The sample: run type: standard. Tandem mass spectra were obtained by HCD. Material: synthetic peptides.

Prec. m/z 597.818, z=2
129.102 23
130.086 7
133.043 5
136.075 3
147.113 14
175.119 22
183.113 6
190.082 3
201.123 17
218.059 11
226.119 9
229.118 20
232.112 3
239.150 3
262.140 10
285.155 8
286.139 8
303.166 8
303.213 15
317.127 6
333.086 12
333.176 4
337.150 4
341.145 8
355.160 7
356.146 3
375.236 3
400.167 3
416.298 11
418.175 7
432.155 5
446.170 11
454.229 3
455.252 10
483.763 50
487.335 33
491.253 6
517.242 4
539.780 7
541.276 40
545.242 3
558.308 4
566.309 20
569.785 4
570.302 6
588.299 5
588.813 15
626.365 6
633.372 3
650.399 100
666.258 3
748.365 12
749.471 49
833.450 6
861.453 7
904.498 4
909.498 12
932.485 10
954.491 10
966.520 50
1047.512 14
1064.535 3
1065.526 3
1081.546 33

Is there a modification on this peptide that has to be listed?
Yes - carbamidomethylation on C4.

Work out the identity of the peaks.
| m/z | ion |
|---|---|
| 133.043 | imm(C(cam)) |
| 136.075 | imm(Y) |
| 175.119 | y1+ |
| 201.123 | a2+ |
| 218.059 | int. GC[Carbamidomethyl] |
| 229.118 | b2+ |
| 286.139 | b3+ |
| 303.213 | y2+ |
| 317.127 | int. GC[Carbamidomethyl]V |
| 333.086 | int. DGC[Carbamidomethyl] |
| 375.236 | y6++ |
| 416.298 | y3+ |
| 418.175 | a4+ |
| 432.155 | int. DGC[Carbamidomethyl]V |
| 446.170 | b4+ |
| 455.252 | y7++ |
| 483.763 | y8++ |
| 487.335 | y4+ |
| 517.242 | a5+ |
| 541.276 | y9++ |
| 545.242 | b5+ |
| 588.813 | precursor-H2O++ |
| 633.372 | y5-NH3+ |
| 650.399 | y5+ |
| 749.471 | y6+ |
| 909.498 | y7+ |
| 966.520 | y8+ |
| 1081.546 | y9+ |

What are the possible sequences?
LDGC[Carbamidomethyl]VYAIKR
Posterior probability: 0.99